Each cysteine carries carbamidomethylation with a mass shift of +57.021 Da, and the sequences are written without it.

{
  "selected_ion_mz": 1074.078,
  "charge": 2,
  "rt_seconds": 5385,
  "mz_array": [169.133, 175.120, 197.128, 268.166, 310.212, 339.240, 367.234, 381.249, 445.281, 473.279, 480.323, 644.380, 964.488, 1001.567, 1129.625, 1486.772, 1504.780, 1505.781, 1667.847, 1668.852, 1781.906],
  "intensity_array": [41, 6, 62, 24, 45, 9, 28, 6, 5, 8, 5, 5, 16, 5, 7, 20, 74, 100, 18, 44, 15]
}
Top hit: VAPVIYPYDQAATQLALTGR (good)
Mods: none | Formula: C98H155N25O29 | Calculated monoisotopic mass: 2146.1423 Da | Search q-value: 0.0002 | Precursor neutral mass: 2146.141 Da | Residues the ladder does not order: V1-P3, P7-D9, A11-G19
Assignments:
1505.781	y(14) isotope
1504.780	y(14)
310.212	int(PVI)
367.234	b(4)
268.166	b(3)
1486.772	y(14)-18
1667.847	y(15)
339.240	a(4)
473.279	int(PVIY)
1129.625	y(11)
175.120	y(1)
381.249	int(APVI)
1001.567	y(10)
480.323	b(5)

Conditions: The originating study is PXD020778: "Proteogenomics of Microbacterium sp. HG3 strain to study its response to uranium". The sample was obtained from Microbacterium sp. Recorded for this sample: strain: HG3. Enzyme: trypsin. Instrument for these spectra: Q Exactive HF.